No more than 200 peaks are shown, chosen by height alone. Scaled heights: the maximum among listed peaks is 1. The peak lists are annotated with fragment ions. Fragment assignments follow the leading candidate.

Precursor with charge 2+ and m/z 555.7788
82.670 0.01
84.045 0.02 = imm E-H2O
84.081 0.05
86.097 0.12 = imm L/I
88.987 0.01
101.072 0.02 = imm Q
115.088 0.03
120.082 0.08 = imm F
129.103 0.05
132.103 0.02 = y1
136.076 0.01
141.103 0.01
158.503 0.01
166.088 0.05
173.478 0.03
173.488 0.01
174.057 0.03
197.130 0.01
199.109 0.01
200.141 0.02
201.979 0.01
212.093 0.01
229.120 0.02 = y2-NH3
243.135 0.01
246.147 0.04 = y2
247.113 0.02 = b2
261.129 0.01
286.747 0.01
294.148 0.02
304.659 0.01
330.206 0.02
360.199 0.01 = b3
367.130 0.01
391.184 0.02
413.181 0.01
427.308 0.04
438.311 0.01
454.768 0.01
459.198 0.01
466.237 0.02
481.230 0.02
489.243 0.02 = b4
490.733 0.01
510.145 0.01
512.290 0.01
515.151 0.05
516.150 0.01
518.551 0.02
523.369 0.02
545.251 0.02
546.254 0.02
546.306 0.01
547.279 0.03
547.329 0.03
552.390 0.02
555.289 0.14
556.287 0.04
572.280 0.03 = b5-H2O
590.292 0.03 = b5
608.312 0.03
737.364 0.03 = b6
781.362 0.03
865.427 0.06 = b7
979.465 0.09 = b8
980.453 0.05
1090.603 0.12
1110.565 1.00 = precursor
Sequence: VM[+15.9949]LETFQNL
ID confidence: 0.99
Other candidates: none found
Modifications: oxidation on M2
Chemical formula: C49H79N11O16S
Theoretical neutral mass: 1109.5427 Da

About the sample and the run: Biological source: Homo sapiens. Sample conditions: run type: fraction series; strain: SK-N-MC expressing HLA-A*02:01; material: cells; health: Ewing sarcoma; treatment: untreated; extract: HLA class I peptides (bb7.2 immunoprecipitation); fraction: 8. Sample preparation did not include digestion with a protease. The peptides were measured on Orbitrap Fusion.